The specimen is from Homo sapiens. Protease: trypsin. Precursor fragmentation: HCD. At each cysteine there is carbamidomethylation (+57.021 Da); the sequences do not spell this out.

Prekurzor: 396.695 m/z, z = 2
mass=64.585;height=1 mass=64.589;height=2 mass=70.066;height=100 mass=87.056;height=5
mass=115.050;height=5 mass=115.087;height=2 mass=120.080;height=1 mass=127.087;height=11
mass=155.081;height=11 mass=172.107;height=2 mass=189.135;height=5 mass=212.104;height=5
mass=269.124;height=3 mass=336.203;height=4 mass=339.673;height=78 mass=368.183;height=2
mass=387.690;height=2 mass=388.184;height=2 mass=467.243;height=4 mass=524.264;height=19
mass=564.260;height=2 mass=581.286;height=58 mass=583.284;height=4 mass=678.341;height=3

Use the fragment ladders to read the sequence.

The precursor m/z of 396.695 at charge 2+ translates to a neutral mass of 791.375 Da.

y ladder from the C-terminus, baseline water + proton = 19.018:
y ion 189.135: +170.117 = tentatively A + V, or G + L/I, order unknown
y ion 336.203: +147.068 = F
y ion 467.243: +131.040 = M
y ion 524.264: +57.021 = G
y ion 581.286: +57.022 = G
y ion 678.341: +97.055 = P
Delta (MH+ - last y): 114.04 = a gap consistent with N, or G + G

The b series goes from the N-terminus, and its starting value is a proton (1.007):
b ion 115.050: +114.043 = a gap consistent with N, or G + G
b ion 212.104: +97.054 = P
b ion 269.124: +57.020 = G

These singly charged ions give only part of the sequence: (114.043 Da)PGGMF(170.117 Da).

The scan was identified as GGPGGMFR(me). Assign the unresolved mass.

GG weighs 114.043, for the gap of 114.043.
R(me) weighs 170.117, for the gap of 170.117.
The peptide's calculated mass is 791.375 Da.

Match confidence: 99%
Interpreted peaks:
- y1, 189.135
- y2, 336.203
- y3, 467.243
- y4, 524.264
- y5, 581.286
- y6, 678.341
- y6^2, 339.673
- y7^2, 368.183
- b2, 115.050
- b3, 212.104
- b4, 269.124
- y1-NH3, 172.107
- y5-NH3, 564.260
- a2, 87.056
- precursor-H2O^2, 387.690
- precursor-NH3^2, 388.184
- int. GP-CO, 127.087
- int. GP, 155.081
- immonium P, 70.066
- immonium F, 120.080